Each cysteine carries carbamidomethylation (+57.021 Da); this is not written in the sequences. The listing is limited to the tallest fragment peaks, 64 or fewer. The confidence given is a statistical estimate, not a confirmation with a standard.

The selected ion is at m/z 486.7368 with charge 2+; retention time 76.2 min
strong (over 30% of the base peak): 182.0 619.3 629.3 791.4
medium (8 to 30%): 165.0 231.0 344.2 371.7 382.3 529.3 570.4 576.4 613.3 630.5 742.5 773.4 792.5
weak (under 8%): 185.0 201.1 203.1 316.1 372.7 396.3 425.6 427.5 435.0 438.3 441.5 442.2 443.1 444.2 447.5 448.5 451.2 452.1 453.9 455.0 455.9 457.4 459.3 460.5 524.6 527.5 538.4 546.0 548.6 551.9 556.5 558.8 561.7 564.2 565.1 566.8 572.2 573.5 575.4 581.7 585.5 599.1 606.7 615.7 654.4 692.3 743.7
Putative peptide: DDIGKYVY - 99%
PTMs: none
Formula: C45H65N9O15
Theoretical neutral mass: 971.4600 Da
Cleavages seen: 6 of 7
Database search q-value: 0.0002
From protein: Sexual differentiation process putative subtilase-type proteinase isp6 (isp6, P40903)
Position in protein: 200-207
Species: Schizosaccharomyces pombe
Neutral mass: 971.459 Da
Order not fixed by the main ion series: none
Fragment matches: 791.4 b7, 629.3 y5, 182.0 y1, 742.5 y6, 792.5 b7 M+1, 773.4 b7-H2O, 371.7 y6++, 344.2 b3, 231.0 b2, 630.5 y5 M+1, 529.3 b5, 692.3 b6, 316.1 a3, 572.2 y4, 444.2 y3, 203.1 a2, 743.7 y6 M+1

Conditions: Sample organism: Schizosaccharomyces pombe OY26. The sample: strain: oy26; material: whole cell lysate; extract: in-gel digest with AspN. Digestion enzyme: Asp-N. The fragmentation method was CID, and the measurements were made on LTQ Orbitrap Elite. The fragment scans are low resolution (about ±0.5 m/z).